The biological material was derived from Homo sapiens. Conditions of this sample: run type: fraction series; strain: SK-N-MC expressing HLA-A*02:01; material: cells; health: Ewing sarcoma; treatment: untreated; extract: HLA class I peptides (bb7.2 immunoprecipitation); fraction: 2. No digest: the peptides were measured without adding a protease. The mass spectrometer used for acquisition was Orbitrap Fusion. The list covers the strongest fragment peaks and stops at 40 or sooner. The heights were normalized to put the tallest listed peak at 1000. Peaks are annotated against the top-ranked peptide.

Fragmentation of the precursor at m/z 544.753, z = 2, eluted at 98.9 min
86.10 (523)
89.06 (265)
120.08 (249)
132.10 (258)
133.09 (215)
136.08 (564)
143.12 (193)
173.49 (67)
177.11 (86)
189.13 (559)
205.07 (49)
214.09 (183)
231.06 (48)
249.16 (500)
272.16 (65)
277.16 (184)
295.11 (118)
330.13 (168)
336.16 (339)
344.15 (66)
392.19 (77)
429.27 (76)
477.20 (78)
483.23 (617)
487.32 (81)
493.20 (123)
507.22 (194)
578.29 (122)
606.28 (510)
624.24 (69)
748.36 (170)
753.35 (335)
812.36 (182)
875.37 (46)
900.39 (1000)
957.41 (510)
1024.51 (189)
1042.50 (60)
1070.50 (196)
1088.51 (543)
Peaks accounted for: 86.10 immonium L/I, 120.08 immonium F, 132.10 y1, 136.08 immonium Y, 189.13 y2, 205.07 int. M[Oxidation]G, 231.06 int. DD, 249.16 a2, 272.16 y3-CH4SO, 277.16 b2, 295.11 int. FM[Oxidation], 330.13 int. DDV, 336.16 y3, 344.15 int. IDD, 392.19 b3, 477.20 int. DDVF, 483.23 y4, 507.22 b4, 578.29 a5, 606.28 b5, 748.36 y7-CH4SO, 753.35 b6, 812.36 y7, 900.39 b7, 957.41 b8, 1088.51 parent
Peptide: YIDDVFM[Oxidation]GL
Assignment confidence: confident
Chemical formula: C50H73N9O16S
Theoretical neutral mass: 1087.4896 Da
Explained intensity: 81%
Bonds covered: 7 of 8
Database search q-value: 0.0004
From protein: Lactosylceramide 1,3-N-acetyl-beta-D-glucosaminyltransferase (B3GNT5, Q9BYG0)
Position in protein: 280-288
Organism: Homo sapiens